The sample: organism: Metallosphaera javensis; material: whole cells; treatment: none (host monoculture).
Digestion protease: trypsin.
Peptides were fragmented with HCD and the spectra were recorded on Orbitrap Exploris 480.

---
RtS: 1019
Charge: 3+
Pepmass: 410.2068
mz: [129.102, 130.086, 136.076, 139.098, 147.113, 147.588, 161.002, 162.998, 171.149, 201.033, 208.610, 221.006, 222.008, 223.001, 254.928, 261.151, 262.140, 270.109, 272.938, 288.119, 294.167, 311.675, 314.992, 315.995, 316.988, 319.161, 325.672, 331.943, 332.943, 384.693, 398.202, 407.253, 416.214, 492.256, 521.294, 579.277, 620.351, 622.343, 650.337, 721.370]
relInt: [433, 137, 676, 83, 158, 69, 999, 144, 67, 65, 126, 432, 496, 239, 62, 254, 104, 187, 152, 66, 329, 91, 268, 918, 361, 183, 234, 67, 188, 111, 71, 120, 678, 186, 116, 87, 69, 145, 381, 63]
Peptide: RHLNEYPGDK
Estimated confidence: secure, 99%
Other candidates: none found
Modified residues: none
Monoisotopic mass: 1227.5996 Da
Precursor mass error: -0.9 ppm
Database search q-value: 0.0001
Observed mass: 1227.599 Da
What each peak is: 147.11 is y1; 262.14 is y2; 319.16 is y3; 416.21 is y4; 208.61 is y4^2+; 579.28 is y5; 294.17 is b2; 147.59 is b2^2+; 407.25 is b3; 521.29 is b4; 261.15 is b4^2+; 650.34 is b5; 325.67 is b5^2+; 129.10 is y1-H2O; 130.09 is y1-NH3; 398.20 is y4-H2O; 622.34 is a5; 270.11 is PGD internal; 136.08 is imm(Y)